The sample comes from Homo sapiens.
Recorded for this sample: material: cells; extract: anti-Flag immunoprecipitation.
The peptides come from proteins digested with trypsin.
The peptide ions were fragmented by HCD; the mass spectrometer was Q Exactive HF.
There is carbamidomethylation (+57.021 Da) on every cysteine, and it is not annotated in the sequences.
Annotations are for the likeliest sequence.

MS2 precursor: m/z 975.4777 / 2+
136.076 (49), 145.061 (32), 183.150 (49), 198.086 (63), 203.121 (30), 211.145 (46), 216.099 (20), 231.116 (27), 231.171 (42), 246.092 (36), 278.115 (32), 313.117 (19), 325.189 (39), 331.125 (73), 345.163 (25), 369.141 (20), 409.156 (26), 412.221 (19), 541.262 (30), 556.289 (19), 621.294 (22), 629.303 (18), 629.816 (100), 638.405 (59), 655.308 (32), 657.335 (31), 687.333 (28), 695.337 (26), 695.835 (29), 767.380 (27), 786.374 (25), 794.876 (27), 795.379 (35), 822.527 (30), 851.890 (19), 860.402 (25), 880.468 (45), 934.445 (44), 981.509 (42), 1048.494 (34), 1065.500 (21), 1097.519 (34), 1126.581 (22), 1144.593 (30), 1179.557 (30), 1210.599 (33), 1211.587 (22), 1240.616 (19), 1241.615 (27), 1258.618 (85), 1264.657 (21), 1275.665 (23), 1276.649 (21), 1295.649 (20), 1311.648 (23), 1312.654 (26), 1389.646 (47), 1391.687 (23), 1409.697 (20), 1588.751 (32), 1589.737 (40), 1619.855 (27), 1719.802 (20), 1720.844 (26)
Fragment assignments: 231.17: y2 +VL, 1295.65: y11, 1409.70: y12 +N, 1619.86: y14 +PL, 145.06: b2 +GS, 216.10: b3 +A, 331.13: b4 +D, 541.26: b6 +PL, 655.31: b7 +N, 1097.52: b11, 1210.60: b12 +L, 1311.65: b13 +T, 1588.75: b15 +YN, 794.88: b15++, 1719.80: b16 +M, 860.40: b16++, 1391.69: y12-H2O, 198.09: b3-H2O, 313.12: b4-H2O, 795.38: b9-H2O, 786.37: b15-NH3++, 851.89: b16-NH3++, 325.19: int PLN, 345.16: int NMV, 409.16: int YNM, 412.22: int PLNS, 136.08: imm. Y, 1312.65: b13 isotope
Assignment: GSADPLNSAFHLTYNMVL
Probability: 99%
Lower-ranked matches: nothing close
Modifications: none
Precursor error: +2.8 ppm
Matched intensity: 41%
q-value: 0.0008
Measured neutral mass: 1948.941 Da